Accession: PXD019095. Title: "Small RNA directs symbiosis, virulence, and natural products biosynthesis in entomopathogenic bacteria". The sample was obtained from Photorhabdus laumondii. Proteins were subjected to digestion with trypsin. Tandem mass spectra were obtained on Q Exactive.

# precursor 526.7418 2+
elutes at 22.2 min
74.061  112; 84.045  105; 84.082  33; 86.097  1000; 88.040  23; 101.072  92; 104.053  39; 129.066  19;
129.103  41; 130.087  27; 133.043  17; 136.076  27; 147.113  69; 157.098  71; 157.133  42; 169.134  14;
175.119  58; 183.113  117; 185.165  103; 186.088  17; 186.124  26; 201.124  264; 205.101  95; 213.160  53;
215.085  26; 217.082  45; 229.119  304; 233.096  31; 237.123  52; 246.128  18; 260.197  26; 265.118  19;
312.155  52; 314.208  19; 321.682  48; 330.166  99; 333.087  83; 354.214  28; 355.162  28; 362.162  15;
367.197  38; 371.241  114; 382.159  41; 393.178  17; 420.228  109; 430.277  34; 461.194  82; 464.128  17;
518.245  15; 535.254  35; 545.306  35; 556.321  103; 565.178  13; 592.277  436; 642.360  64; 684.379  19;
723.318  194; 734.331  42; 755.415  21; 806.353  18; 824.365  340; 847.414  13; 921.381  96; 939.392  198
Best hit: LDTMGDC[+57.0215]IK
Match confidence: 0.99
Not ruled out: none in contention
Modified residues: carbamidomethylation on C7
Chemical formula: C42H73N11O16S2
Calculated monoisotopic mass: 1051.4678 Da
Error: +1.2 ppm
Share of listed intensity explained: 71%
Backbone bonds with an ion: 8 of 8
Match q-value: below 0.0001
Protein match: Transcriptional repressor MprA (mprA, A0A6L9JJ99)
Order taken from the database: none
Ions assigned:
74.061	Imm-T
84.082	Imm-K-NH3
86.097	Imm-L/I
88.040	Imm-D
104.053	Imm-M
129.103	y1-H2O
130.087	y1-NH3
133.043	Imm-C(cam)
147.113	y1
201.124	a2
205.101	int. TM-CO
215.085	int. TM-H2O
217.082	int. DT
229.119	b2
233.096	int. TM
260.197	y2
312.155	b3-H2O
330.166	b3
333.087	int. GDC[+57.0215]
362.162	y6²⁺
420.228	y3
464.128	int. MGDC[+57.0215]
535.254	y4
592.277	y5
723.318	y6
806.353	y7-H2O
824.365	y7
921.381	y8-H2O
939.392	y8
Probable second peptide in the scan: KGSASSTDLSPDAIAR [z=3] - y1 175.119, b2 186.124, y4 430.277, y5 545.306, y6 642.360, b8 734.331, b9 847.414